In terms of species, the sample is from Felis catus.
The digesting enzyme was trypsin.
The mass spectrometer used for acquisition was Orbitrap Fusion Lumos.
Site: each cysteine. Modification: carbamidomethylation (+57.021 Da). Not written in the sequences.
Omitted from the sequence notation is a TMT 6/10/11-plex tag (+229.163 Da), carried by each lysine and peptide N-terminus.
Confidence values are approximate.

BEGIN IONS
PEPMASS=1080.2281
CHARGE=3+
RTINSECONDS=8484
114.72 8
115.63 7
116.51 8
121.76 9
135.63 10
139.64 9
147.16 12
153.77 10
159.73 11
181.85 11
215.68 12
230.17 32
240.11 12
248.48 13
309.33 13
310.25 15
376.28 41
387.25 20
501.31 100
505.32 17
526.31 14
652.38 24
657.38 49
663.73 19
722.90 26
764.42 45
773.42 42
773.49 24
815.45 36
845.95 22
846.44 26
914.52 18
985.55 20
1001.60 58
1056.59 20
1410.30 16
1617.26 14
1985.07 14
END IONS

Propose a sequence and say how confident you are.
AKDLDPTNMTYMTNQAAVYFEK
Chance of being right: 99%

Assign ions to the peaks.
m/z 230.17: tag ion
m/z 376.28: y_1+
m/z 387.25: b_3++
m/z 501.31: b_5++
m/z 505.32: y_2+
m/z 652.38: y_3+
m/z 657.38: b_8++
m/z 722.90: b_9++
m/z 764.42: b_10-H2O++
m/z 773.42: b_10++
m/z 773.49: b_3+
m/z 815.45: y_4+
m/z 845.95: b_11-H2O++
m/z 846.44: b_11-NH3++
m/z 914.52: y_5+
m/z 985.55: y_6+
m/z 1001.60: b_5+
m/z 1056.59: y_7+

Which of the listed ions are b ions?
b3, b5, b8, b9 and b10.

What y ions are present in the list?
y1, y2, y3, y4, y5, y6 and y7.

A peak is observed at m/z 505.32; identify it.
m/z 505.32 = y_2+; the last 2 residues (EK), charge 1+.

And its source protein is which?
Stress-induced-phosphoprotein 1 (STIP1, A0ABI8AM07), residues 251 to 272.